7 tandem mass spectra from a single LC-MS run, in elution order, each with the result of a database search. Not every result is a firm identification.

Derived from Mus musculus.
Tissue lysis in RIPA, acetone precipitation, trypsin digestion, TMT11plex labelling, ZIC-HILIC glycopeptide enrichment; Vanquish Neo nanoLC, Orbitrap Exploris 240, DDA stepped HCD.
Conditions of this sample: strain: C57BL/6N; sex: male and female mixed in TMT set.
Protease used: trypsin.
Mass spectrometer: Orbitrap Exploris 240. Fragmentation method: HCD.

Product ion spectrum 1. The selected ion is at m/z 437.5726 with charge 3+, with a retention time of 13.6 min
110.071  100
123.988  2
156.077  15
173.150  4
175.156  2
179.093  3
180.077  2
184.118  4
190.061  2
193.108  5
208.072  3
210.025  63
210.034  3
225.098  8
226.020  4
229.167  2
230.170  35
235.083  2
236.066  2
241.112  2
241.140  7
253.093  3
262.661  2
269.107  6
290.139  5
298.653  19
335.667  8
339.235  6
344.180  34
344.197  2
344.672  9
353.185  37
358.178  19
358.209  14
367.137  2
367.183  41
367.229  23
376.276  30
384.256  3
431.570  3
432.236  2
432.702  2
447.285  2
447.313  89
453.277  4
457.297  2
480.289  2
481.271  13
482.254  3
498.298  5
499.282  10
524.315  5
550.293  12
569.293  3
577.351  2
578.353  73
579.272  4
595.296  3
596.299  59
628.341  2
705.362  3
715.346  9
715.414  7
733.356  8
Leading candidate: [TMT6plex]-HNN[Deamidated]HMAK[TMT6plex] (95%)
Ion assignments: 110.071: imm H; 447.313: y2; 578.353: y3; 596.299: b3; 367.183: b4^2; 230.170: tag ion; 376.276: y1; 367.229: b1; 298.653: b3^2; 358.178: b4-18^2; 358.209: y4^2; 481.271: b2; 715.346: b4-18; 733.356: b4; 225.098: N[Deamidated]H-28 internal; 241.140: b2^2; 715.414: y4; 269.107: HM internal; 339.235: a1; 290.139: b3-17^2; 579.272: b3-17; 184.118: b1^2; 453.277: a2; 705.362: a4; 431.570: prec-18^3; 253.093: N[Deamidated]H internal; 432.702: b5^2; 367.137: NN[Deamidated]H internal; 241.112: HM-28 internal

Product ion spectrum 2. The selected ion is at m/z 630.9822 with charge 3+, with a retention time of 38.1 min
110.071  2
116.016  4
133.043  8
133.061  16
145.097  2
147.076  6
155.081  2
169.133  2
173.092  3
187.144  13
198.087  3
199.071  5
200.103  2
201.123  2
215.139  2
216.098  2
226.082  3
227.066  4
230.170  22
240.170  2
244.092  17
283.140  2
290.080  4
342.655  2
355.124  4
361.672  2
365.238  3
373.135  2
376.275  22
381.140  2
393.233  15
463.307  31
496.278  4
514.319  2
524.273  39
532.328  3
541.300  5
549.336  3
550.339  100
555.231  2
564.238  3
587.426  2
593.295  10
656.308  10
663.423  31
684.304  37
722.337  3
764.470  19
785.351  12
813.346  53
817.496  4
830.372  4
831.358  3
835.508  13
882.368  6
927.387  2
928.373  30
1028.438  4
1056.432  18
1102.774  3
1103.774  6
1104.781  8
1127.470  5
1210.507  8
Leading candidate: [TMT6plex]-YMC[Carbamidomethyl]EN[Deamidated]QATISSK[TMT6plex] (80%) or [TMT6plex]-YMC[Carbamidomethyl]ENQ[Deamidated]ATISSK[TMT6plex] (20%)
The site of the modification is ambiguous.
Ion assignments (first sequence): 550.339: y3; 813.346: b4; 524.273: b2; 684.304: b3; 663.423: y4; 463.307: y2; 928.373: b5; 230.170: tag ion; 376.275: y1; 764.470: y5; 1056.432: b6; 244.092: N[Deamidated]Q internal; 393.233: b1; 187.144: TI-28 internal; 835.508: y6; 785.351: a4; 656.308: a3; 133.043: imm C(cam); 1210.507: b8-18; 1127.470: b7; 355.124: EN[Deamidated]Q-18 internal; 1028.438: a6; 496.278: a2; 817.496: y6-18; 290.080: C[Carbamidomethyl]E internal; 532.328: y3-18; 173.092: AT internal; 365.238: a1; 201.123: IS internal; 155.081: AT-18 internal; 145.097: AT-28 internal; 215.139: TI internal; 200.103: QA internal; 216.098: N[Deamidated]Q-28 internal; 373.135: EN[Deamidated]Q internal

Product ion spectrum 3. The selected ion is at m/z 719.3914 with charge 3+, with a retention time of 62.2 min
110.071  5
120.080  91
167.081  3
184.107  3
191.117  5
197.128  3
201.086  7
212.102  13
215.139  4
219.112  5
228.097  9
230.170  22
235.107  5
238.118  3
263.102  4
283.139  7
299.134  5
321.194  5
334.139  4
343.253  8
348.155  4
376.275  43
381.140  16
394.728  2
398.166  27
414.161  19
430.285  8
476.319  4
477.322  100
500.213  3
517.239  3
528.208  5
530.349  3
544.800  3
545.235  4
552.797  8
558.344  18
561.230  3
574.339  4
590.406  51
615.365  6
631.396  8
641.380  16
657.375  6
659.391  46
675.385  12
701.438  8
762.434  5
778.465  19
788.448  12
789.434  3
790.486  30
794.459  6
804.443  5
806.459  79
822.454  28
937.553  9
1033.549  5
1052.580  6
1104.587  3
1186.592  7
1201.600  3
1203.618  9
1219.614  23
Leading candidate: [TMT6plex]-LSQTFP[Oxidation]NADFAEITK[TMT6plex] (75%)
Ion assignments: 477.322: y2; 120.080: imm F; 806.459: b5; 590.406: y3; 659.391: b4; 376.275: y1; 790.486: y5; 1219.614: b9; 230.170: tag ion; 414.161: P[Oxidation]NAD internal; 778.465: a5; 558.344: b3; 641.380: b4-18; 788.448: b5-18; 228.097: P[Oxidation]N internal; 937.553: y6; 343.253: b1; 631.396: a4; 430.285: b2; 701.438: y4-18; 201.086: AE internal; 1052.580: y7; 299.134: P[Oxidation]NA internal; 219.112: FA internal; 235.107: DF-28 internal; 1033.549: b7; 191.117: FA-28 internal; 263.102: DF internal; 348.155: FAE internal; 215.139: IT internal; 334.139: ADF internal; 1201.600: b9-18; 789.434: b5-17; 561.230: P[Oxidation]NADF internal; 1104.587: b8; 530.349: a3; 197.128: IT-18 internal

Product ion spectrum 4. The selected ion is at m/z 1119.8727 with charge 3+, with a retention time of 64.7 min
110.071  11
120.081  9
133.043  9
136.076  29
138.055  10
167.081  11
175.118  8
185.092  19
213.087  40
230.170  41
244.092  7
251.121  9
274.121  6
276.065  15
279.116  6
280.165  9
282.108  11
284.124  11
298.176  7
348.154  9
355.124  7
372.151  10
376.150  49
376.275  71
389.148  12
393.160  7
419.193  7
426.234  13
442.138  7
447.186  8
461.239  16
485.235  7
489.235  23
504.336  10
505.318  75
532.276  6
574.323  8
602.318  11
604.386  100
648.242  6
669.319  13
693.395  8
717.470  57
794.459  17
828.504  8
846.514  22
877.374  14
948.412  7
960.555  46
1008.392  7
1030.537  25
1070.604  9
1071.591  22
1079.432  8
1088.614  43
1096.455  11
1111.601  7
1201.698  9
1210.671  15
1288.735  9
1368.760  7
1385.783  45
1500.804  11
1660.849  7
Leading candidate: FMNSGQTC[Carbamidomethyl]VAPDYILC[Carbamidomethyl]DPSIQNEIVEK[TMT6plex] (99%)
Ion assignments: 604.386: y3; 505.318: y2; 376.275: y1; 717.470: y4; 376.150: PDY internal; 960.555: y6; 1385.783: y10; 1088.614: y7; 230.170: tag ion; 213.087: PD internal; 136.076: imm Y; 489.235: PDYI internal; 1071.591: y7-17; 846.514: y5; 185.092: PS internal; 276.065: C[Carbamidomethyl]D internal; 426.234: PSIQ internal; 669.319: PSIQNE internal; 389.148: LC[Carbamidomethyl]D internal; 602.318: PDYIL internal; 167.081: PS-18 internal; 284.124: APD internal; 1096.455: b10; 1500.804: y11; 372.151: QNE internal; 133.043: imm C(cam); 1070.604: y7-18; 1201.698: y8; 120.081: imm F; 1288.735: y9; 251.121: a2; 280.165: PSI-18 internal; 447.186: APDY internal; 693.395: y10^2; 828.504: y5-18; 1079.432: b10-17; 1368.760: y10-17; 298.176: PSI internal; 393.160: b3; 485.235: IQNE internal; 1660.849: y12; 1008.392: b9-17; 244.092: NE internal; 279.116: b2; 648.242: b6-17; 274.121: LC[Carbamidomethyl] internal

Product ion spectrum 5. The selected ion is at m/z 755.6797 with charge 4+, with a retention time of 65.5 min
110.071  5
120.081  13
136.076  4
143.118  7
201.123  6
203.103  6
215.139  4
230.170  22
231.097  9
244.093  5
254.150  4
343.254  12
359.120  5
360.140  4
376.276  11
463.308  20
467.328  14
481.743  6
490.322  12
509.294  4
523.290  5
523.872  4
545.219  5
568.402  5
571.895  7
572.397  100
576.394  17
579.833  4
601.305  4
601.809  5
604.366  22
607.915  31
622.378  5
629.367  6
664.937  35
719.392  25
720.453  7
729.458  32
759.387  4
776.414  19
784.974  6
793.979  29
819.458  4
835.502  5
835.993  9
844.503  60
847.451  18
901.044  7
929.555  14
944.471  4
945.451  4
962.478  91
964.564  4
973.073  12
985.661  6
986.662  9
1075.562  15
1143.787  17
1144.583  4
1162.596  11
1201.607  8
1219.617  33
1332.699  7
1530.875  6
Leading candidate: [TMT6plex]-IFNN[Deamidated]GADLSGITEENAPLK[TMT6plex]LSK[TMT6plex] (98%)
Ion assignments: 572.397: y6^2; 962.478: b7; 844.503: y11^2; 664.937: y8^2; 1219.617: b10; 729.458: y9^2; 607.915: y7^2; 793.979: y10^2; 719.392: b4; 604.366: b3; 230.170: tag ion; 463.308: y2; 776.414: b5; 847.451: b6; 576.394: y3; 1143.787: y6; 1075.562: b8; 467.328: y4^2; 929.555: y13^2; 120.081: imm F; 343.254: b1; 973.073: y14^2; 490.322: b2; 1162.596: b9; 376.276: y1; 231.097: TE internal; 835.993: y11-17^2; 1201.607: b10-18; 901.044: y12^2; 720.453: y9-18^2; 1332.699: b11; 203.103: TE-28 internal; 784.974: y10-18^2; 201.123: LS internal; 568.402: PLK[TMT6plex] internal; 244.093: EN internal; 835.502: y11-18^2; 359.120: N[Deamidated]GAD internal; 944.471: b7-18; 1144.583: b9-18; 215.139: IT internal; 819.458: a6; 523.872: y5^2; 945.451: b7-17; 964.564: y14-17^2; 360.140: TEE internal; 759.387: b5-17

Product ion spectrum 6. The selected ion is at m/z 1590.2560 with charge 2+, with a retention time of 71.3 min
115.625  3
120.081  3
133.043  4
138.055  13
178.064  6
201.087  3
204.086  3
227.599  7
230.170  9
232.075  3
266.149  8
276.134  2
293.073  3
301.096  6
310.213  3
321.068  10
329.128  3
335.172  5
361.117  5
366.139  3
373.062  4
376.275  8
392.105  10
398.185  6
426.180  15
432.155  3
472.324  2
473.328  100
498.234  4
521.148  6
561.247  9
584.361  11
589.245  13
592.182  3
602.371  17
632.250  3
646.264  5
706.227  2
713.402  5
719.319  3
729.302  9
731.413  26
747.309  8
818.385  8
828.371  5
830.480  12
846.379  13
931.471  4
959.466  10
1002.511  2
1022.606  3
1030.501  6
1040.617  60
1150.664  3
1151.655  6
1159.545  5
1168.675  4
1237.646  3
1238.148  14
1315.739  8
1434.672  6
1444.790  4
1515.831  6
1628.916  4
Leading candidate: C[Carbamidomethyl]C[Carbamidomethyl]AEANPPAC[Carbamidomethyl]YGTVLAEFQPLVEEPK[TMT6plex] (99%)
Ion assignments: 473.328: y2; 1040.617: y7; 731.413: y4; 602.371: y3; 426.180: PPAC[Carbamidomethyl] internal; 589.245: PPAC[Carbamidomethyl]Y internal; 830.480: y5; 584.361: y3-18; 392.105: b3; 321.068: b2; 230.170: tag ion; 266.149: PPA internal; 376.275: y1; 1315.739: y9; 521.148: b4; 1151.655: y8-17; 1515.831: y11; 713.402: y4-18; 361.117: C[Carbamidomethyl]AE internal; 646.264: PPAC[Carbamidomethyl]YG internal; 133.043: a1; 1168.675: y8; 1628.916: y12; 1444.790: y10; 1237.646: y20^2; 201.087: AE internal; 293.073: a2; 329.128: PAC[Carbamidomethyl] internal; 592.182: b5; 232.075: C[Carbamidomethyl]A internal; 1150.664: y8-18; 310.213: PLV internal; 432.155: C[Carbamidomethyl]AEA internal; 120.081: imm F; 1022.606: y7-18; 706.227: b6; 276.134: FQ internal

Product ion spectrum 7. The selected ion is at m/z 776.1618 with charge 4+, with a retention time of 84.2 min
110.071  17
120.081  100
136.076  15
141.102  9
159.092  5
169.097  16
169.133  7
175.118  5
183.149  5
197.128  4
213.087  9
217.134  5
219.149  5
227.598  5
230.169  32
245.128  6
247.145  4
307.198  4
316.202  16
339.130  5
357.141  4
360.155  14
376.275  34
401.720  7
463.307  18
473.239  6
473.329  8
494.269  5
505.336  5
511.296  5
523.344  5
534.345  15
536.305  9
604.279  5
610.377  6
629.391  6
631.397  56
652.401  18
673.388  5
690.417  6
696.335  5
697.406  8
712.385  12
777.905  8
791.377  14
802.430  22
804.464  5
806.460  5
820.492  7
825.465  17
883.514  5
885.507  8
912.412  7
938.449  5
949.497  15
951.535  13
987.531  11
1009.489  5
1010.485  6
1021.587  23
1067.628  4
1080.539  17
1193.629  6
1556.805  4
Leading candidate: FFK[TMT6plex]PAMPFDLMVFVTNPDGSPASK[TMT6plex] (90%)
Ion assignments: 120.081: imm F; 631.397: y4; 376.275: y1; 230.169: tag ion; 463.307: y2; 652.401: b3; 316.202: y4^2; 169.097: PA internal; 534.345: y3; 360.155: PFD internal; 951.535: b6; 712.385: b10^2; 987.531: y8; 213.087: PD internal; 141.102: PA-28 internal; 777.905: b11^2; 820.492: b5; 245.128: PF internal; 473.239: PFDL internal; 494.269: y8^2; 604.279: PFDLM internal; 505.336: FK[TMT6plex] internal; 217.134: PF-28 internal; 219.149: VF-28 internal; 357.141: PDGS internal; 307.198: y4-18^2; 247.145: VF internal